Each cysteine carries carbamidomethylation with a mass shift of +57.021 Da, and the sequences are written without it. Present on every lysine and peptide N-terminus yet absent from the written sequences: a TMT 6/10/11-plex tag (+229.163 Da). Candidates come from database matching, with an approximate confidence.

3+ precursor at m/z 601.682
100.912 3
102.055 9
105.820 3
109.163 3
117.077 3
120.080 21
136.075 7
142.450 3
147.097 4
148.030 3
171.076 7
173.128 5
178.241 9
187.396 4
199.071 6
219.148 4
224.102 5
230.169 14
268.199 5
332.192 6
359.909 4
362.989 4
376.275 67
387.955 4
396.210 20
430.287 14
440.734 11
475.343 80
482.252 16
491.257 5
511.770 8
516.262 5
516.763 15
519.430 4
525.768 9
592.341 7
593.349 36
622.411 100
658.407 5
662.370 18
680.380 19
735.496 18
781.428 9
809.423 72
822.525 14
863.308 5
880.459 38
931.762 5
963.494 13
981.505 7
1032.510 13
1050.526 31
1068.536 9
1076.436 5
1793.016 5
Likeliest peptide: TVYSEATSLFVK
Chance of being right: 99%
Theoretical neutral mass: 1802.0231 Da; Matched intensity: 73%; Bonds covered: 10 of 11; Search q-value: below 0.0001; Source protein: Acyl-coenzyme A thioesterase THEM4 (THEM4, A0ABI7ZE61); Protein positions: 280-291; Organism: Felis catus; Precursor neutral mass: 1802.024 Da
Peak annotations: 102.055 imm. E, 120.080 imm. F, 136.075 imm. Y, 230.169 cleaved tag, 376.275 y1, 430.287 b2, 475.343 y2, 593.349 b3, 622.411 y3, 662.370 b4-18, 680.380 b4, 735.496 y4, 781.428 a5, 809.423 b5, 822.525 y5, 880.459 b6, 963.494 b7-18, 981.505 b7, 1050.526 b8-18, 1068.536 b8

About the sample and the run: This one is from Felis catus. Experimental condition: material: kidney cortex. The protein sample was treated with trypsin for digestion. Tandem mass spectra were obtained on Orbitrap Fusion Lumos.